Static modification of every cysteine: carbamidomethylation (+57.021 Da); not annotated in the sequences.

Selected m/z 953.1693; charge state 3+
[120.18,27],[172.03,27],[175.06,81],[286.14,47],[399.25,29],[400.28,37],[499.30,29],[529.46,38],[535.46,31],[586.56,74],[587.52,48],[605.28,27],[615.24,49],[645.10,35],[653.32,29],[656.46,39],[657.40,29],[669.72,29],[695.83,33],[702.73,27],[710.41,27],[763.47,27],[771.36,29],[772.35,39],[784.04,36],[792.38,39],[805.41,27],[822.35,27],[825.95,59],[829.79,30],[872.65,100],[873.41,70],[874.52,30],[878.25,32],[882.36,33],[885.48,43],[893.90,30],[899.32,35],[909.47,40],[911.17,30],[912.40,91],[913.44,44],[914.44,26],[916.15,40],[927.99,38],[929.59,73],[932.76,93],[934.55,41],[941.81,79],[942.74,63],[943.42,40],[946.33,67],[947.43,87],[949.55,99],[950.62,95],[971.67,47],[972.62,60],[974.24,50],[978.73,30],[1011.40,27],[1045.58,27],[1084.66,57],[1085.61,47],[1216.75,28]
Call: NGNLVASFPVEASDQIMLVTNAGQLIR (firm, 99%)
Monoisotopic mass: 2856.4804 Da | Mass error: +2.0 ppm | Matched intensity: 26% | Bonds covered: 12 of 26 | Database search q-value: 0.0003 | From protein: DNA gyrase subunit A (gyrA, A0A1P8QMZ6) | Residues: 839-865 | Protein's organism: Methylorubrum extorquens | Precursor neutral mass: 2856.486 Da | Order taken from the database: N1-G2, V5-S7, F8-I16, N21-A22, Q24-I26
What each peak is:
  120.18 immonium F
  172.03 b2
  175.06 y1
  286.14 b3
  399.25 b4
  529.46 y4
  586.56 y5
  656.46 b7
  771.36 y7
  822.35 b16²⁺
  872.65 y8
  947.43 prec-H2O³⁺
  971.67 y9
  1084.66 y10
  1085.61 y10 isotope

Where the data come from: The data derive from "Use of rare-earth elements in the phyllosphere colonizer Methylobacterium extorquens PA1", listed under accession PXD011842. Species of origin: Methylorubrum extorquens PA1. The sample: strain: PA1; material: bacterial cells; setting: in planta (Arabidopsis thaliana phyllosphere). The digesting enzyme was trypsin. Acquisition details: instrument Orbitrap Fusion, fragmentation HCD. The fragment scans are low resolution (about ±0.5 m/z).